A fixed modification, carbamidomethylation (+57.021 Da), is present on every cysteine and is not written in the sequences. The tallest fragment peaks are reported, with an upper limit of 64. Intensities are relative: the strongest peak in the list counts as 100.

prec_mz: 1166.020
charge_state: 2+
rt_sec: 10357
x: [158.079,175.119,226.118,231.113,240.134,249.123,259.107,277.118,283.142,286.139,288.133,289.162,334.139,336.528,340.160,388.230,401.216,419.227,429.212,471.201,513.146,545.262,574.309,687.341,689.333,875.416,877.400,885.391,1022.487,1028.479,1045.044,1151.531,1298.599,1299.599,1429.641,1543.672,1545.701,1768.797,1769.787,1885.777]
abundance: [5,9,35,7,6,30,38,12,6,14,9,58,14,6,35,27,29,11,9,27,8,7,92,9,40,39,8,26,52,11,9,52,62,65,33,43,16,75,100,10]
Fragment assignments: 175.119 y1 | 289.162 y3 | 388.230 y4 | 574.309 y5 | 689.333 y6 | 875.416 y7 | 1022.487 y8 | 1151.531 y9 | 1298.599 y10 | 1429.641 y11 | 1543.672 y12 | 1768.797 y14 | 277.118 b2 | 334.139 b3 | 259.107 b2-H2O | 429.212 b4-H2O | 249.123 a2 | 226.118 int. PQ | 286.139 int. GID | 340.160 int. PQN | 471.201 int. PQNM | 1299.599 y10 M+1 | 1769.787 y14 M+1
Proposed peptide: EFGIDPQNMFEFWDWVGGR via the M+1 peak (prob. 0.75); EFGIDPQ[+0.9840]NMFEFWDWVGGR (prob. 0.15)
A deamidated peptide is hard to tell from a heavier isotope of the unmodified one.
Source protein: Glucose-6-phosphate isomerase (GPI, P06744) | Location: 255-273 | Species: Homo sapiens | Neutral mass: 2330.025 Da (M+1 peak)

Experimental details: The sample analysed here came from Homo sapiens. Recorded for this sample: material: monocyte culture supernatant (secretome); method: SDS-PAGE in-gel digest, nanoLC-MS/MS Q Exactive HCD, label-free. Protease: trypsin. Peptide fragmentation: HCD.